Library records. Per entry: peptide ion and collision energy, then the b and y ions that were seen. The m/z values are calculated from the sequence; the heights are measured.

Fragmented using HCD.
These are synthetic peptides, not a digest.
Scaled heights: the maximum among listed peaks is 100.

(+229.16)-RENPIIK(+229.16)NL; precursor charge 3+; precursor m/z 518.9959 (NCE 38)
132.102|4(y1) 193.639|10(b1^2+)
246.145|9(y2) 258.161|28(b2^2+)
315.182|63(b3^2+) 363.708|89(b4^2+)
420.250|100(b5^2+) 463.815|4(y6^2+)
476.793|35(b6^2+) 515.314|6(b2)
603.403|76(y3) 629.357|13(b3)
655.421|11(b7^2+) 712.443|3(b8^2+)
716.487|68(y4) 726.410|2(b4)
829.571|5(y5) 839.494|10(b5)
926.624|11(y6) 952.578|9(b6)
1040.667|3(y7) 1169.709|1(y8)

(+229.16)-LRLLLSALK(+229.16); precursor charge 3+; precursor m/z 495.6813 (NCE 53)
250.181|96(b2^2+) 306.723|16(b3^2+)
343.254|51(b1) 363.265|18(b4^2+)
376.276|100(y1) 419.807|9(b5^2+)
463.323|19(b6^2+) 489.360|42(y2)
498.842|2(b7^2+) 499.355|23(b2)
560.397|16(y3) 612.439|7(b3)
647.429|25(y4) 725.523|7(b4)
760.513|5(y5) 838.608|4(b5)
925.640|9(b6)

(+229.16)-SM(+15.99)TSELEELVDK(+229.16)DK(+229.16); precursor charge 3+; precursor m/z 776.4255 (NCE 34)
317.202|10(b1) 376.276|61(y1)
424.784|100(y3^2+) 464.238|3(b2)
482.297|12(y4^2+) 491.303|10(y2)
531.832|9(y5^2+) 565.285|3(b3)
588.374|15(y6^2+) 652.317|1(b4)
652.895|10(y7^2+) 773.958|10(y9^2+)
781.360|8(b5) 838.480|4(y10^2+)
848.561|6(y3) 881.996|14(y11^2+)
894.444|3(b6) 918.987|2(b12^2+)
932.519|6(y12^2+) 963.588|8(y4)
976.500|10(b13^2+) 1023.487|3(b7)
1062.656|4(y5) 1152.529|3(b8)
1175.740|2(y6) 1304.783|1(y7)
1479.709|2(b11)

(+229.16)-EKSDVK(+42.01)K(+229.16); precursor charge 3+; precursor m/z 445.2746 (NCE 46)
273.694|5(y2^2+) 376.276|100(y1)
487.308|18(b2) 546.381|44(y2)
574.340|4(b3) 645.450|3(y3)
689.367|18(b4)

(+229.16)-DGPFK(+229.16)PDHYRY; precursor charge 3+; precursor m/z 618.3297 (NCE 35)
182.081|5(y1) 338.182|5(y2)
345.197|42(b1) 402.219|8(b2)
499.271|2(b3) 501.246|4(y3)
502.302|35(b5^2+) 604.325|6(y7^2+)
608.342|100(b7^2+) 638.305|66(y4)
646.340|6(b4) 676.872|14(b8^2+)
726.385|4(y9^2+) 754.896|24(y10^2+)
758.403|7(b9^2+)

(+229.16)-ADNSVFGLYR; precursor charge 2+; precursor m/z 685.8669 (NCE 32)
175.119|92(y1) 301.207|30(b1)
338.182|10(y2) 416.234|100(b2)
451.266|4(y3) 508.288|13(y4)
530.277|14(b3) 617.309|39(b4)
655.356|15(y5) 716.378|67(b5)
754.425|7(y6) 841.457|18(y7)
863.446|31(b6) 920.468|95(b7)
955.500|98(y8) 1033.552|61(b8)
1070.526|34(y9) 1196.615|38(b9)

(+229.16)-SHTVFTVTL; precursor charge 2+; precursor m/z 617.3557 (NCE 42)
132.102|11(y1) 233.150|40(y2)
317.202|22(b1) 327.692|53(b4^2+)
401.226|13(b5^2+) 454.261|80(b2)
555.309|100(b3) 654.377|59(b4)
801.446|16(b5) 902.493|5(b6)

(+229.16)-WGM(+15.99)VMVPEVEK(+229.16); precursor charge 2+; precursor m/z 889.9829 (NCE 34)
376.276|32(y1) 416.250|25(b1)
473.271|10(b2) 505.318|12(y2)
604.387|16(y3) 620.306|7(b3)
719.375|8(b4) 733.429|2(y4)
830.482|100(y5) 850.415|16(b5)
929.551|14(y6) 949.484|21(b6)
1060.591|13(y7) 1159.659|4(y8)
1175.579|2(b8) 1363.716|2(y10)
1403.690|2(b10)

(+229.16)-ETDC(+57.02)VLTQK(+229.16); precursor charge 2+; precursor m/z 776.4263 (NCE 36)
359.213|50(b1) 376.276|54(y1)
460.260|16(b2) 504.334|35(y2)
575.287|100(b3) 605.382|64(y3)
718.466|50(y4) 735.318|39(b4)
817.534|12(y5) 834.386|53(b5)
947.471|53(b6) 977.565|59(y6)
1048.518|22(b7) 1092.592|14(y7)
1176.577|17(b8) 1193.640|32(y8)

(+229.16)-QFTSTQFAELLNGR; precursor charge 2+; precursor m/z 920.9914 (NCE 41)
175.119|100(y1) 232.140|30(y2)
346.183|13(y3) 358.229|92(b1)
459.267|12(y4) 505.297|34(b2)
572.352|33(y5) 606.345|22(b3)
693.377|23(b4) 701.394|7(y6)
772.431|12(y7) 794.425|16(b5)
919.500|10(y8) 922.483|35(b6)
1140.589|8(b8) 1148.606|5(y10)
1269.631|7(b9) 1336.686|7(y12)
1483.754|5(y13)